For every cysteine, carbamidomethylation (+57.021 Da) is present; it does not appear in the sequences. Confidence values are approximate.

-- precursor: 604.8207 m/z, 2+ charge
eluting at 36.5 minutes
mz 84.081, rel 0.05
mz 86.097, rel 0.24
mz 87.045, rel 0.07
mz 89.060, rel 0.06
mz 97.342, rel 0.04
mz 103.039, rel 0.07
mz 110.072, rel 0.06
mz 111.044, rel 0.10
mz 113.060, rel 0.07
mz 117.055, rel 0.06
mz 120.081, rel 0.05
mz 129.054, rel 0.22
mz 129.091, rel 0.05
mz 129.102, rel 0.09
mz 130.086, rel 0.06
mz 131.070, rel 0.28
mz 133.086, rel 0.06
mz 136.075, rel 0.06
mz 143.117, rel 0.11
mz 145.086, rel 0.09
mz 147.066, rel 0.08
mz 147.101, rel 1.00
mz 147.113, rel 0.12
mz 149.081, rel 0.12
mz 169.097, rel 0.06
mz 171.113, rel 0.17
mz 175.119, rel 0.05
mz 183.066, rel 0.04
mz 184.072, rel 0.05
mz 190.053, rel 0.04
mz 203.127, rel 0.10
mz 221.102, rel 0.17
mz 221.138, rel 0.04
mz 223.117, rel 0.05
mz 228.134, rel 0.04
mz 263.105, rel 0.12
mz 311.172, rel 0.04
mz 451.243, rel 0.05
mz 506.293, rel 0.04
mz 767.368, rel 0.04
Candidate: VAASIM[Oxidation]NPYVK
Confidence: 90%
Next best: none found
PTMs: oxidation on M6; Molecular formula: C54H89N13O16S; Precursor error: -0.2 ppm; Intensity explained: 23%; Cleavages seen: 4 of 10; Observed mass: 1207.627 Da
Interpreted peaks: [(147.113, "y1+"), (506.293, "y4+"), (767.368, "y6+"), (171.113, "b2+"), (129.102, "y1-H2O+"), (130.086, "y1-NH3+"), (311.172, "b4-H2O+"), (143.117, "a2+"), (84.081, "K-NH3 immonium"), (86.097, "L/I immonium"), (136.075, "Y immonium")]

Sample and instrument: Sample species: Sus scrofa domesticus. Sample conditions: material: heart tissue (left ventricle); treatment: control (normobaric ventilation); extract: Triton X-100 insoluble pellet (myofilaments). Digestion of the proteins employed trypsin. These are HCD spectra acquired on Q Exactive.